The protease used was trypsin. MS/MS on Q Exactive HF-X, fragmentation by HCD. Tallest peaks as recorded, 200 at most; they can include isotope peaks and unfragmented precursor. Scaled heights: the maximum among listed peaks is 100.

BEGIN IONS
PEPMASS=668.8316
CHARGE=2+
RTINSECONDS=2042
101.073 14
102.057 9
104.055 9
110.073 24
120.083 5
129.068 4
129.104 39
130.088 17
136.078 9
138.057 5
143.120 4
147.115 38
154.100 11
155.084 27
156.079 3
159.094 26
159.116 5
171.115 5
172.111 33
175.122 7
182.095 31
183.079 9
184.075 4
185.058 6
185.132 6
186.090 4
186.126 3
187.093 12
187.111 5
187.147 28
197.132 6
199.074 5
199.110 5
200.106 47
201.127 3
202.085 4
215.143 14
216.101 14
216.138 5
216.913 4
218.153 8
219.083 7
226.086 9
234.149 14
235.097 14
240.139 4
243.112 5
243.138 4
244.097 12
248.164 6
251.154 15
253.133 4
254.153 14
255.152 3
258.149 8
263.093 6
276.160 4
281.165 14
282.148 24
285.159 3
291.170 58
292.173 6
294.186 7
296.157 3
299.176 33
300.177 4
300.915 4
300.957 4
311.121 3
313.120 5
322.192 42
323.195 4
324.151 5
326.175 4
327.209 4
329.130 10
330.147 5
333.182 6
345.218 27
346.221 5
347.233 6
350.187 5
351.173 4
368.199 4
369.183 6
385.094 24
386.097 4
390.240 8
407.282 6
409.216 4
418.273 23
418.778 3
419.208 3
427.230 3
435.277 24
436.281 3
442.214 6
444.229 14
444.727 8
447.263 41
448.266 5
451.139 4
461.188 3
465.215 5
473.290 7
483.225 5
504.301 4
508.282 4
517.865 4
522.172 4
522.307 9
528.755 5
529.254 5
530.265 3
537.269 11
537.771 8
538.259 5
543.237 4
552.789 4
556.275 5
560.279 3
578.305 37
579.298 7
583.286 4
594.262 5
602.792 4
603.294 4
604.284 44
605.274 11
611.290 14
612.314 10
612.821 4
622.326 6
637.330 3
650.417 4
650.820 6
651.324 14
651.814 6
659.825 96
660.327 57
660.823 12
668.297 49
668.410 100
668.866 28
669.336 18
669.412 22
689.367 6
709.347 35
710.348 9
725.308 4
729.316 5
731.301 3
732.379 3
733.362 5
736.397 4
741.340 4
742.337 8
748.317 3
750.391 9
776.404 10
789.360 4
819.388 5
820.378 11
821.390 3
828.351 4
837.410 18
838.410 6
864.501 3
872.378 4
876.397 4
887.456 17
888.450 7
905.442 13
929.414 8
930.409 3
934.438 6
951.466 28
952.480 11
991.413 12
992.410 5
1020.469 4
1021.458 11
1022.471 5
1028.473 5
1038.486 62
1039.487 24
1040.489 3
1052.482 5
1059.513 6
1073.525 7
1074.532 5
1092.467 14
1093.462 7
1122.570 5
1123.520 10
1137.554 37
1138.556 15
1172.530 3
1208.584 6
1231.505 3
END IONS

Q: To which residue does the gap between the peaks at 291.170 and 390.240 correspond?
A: The interval measures 99.070 and matches valine (V), residue mass 99.068.

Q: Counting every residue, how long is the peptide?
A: Peptide length = 13 residues.

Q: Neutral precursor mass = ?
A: The neutral mass is 1335.649 Da, from (m/z − 1.00728) × 2.

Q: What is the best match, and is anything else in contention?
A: QAVSNQMMGVGSK (0.99)

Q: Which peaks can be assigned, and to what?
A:
147.115 → y1
234.149 → y2
291.170 → y3
390.240 → y4
447.263 → y5
578.305 → y6
709.347 → y7
837.410 → y8
419.208 → y8^2
1038.486 → y10
1137.554 → y11
1208.584 → y12
200.106 → b2
299.176 → b3
129.104 → y1-H2O
130.088 → y1-NH3
216.138 → y2-H2O
820.378 → y8-NH3
1020.469 → y10-H2O
1021.458 → y10-NH3
560.279 → y11-H2O^2
182.095 → b2-H2O
183.079 → b2-NH3
281.165 → b3-H2O
282.148 → b3-NH3
368.199 → b4-H2O
369.183 → b4-NH3
483.225 → b5-NH3
611.290 → b6-NH3
741.340 → b7-H2O
742.337 → b7-NH3
929.414 → b9-H2O
1028.473 → b10-H2O
1172.530 → b12-H2O
101.073 → a1
172.111 → a2
659.825 → precursor-H2O^2
143.120 → internal-AV-CO
159.116 → internal-VS-CO
171.115 → internal-AV
184.075 → internal-SN-H2O
187.111 → internal-VS
202.085 → internal-SN
235.097 → internal-MM-CO
240.139 → internal-AVS-H2O
243.112 → internal-NQ
258.149 → internal-AVS
263.093 → internal-MM
330.147 → internal-SNQ
461.188 → internal-SNQM
104.055 → imm(M)
292.173 → y3 M+1
300.177 → b3 M+1
448.266 → y5 M+1
660.327 → precursor-H2O^2 M+1
710.348 → y7 M+1
838.410 → y8 M+1
930.409 → b9-H2O M+1
1039.487 → y10 M+1
1040.489 → y10 M+2
1138.556 → y11 M+1
Likely interfering peptide: TIAM(+15.99)ESTDGLQR/2 at m/z 669.33, with y1 175.122, b2 215.143, y4 473.290, y6 689.367, y7 776.404, y8 905.442, y9 1052.482, y10 1123.520